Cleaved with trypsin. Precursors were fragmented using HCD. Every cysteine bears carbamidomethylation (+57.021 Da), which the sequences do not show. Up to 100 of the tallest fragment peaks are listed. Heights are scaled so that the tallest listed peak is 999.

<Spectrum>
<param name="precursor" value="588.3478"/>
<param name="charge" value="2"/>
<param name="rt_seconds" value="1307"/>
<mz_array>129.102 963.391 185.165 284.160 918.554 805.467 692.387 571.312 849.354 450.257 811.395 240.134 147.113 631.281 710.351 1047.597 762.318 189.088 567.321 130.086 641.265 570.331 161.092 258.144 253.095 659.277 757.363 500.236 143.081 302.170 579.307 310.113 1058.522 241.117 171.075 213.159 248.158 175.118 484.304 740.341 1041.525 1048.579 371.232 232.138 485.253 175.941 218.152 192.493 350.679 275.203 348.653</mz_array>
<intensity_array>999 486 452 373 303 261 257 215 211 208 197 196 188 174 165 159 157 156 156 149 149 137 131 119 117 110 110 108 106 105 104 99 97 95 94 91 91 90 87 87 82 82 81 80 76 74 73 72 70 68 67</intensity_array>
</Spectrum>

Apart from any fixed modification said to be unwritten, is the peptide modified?
Nope.

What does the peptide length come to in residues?
Its length is 10 residues.

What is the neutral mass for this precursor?
Taking the proton mass 1.00728 off the m/z and then multiplying by 2 gives 1174.681 Da.

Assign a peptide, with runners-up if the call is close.
- KEIILETTTK (prob. 99%)

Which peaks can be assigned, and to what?
129.10: y1-H2O; 130.09: y1-NH3; 147.11: y1; 240.13: b2-H2O; 241.12: b2-NH3; 248.16: y2; 258.14: b2; 371.23: b3; 450.26: y4; 579.31: y5; 692.39: y6; 805.47: y7; 918.55: y8; 1047.60: y9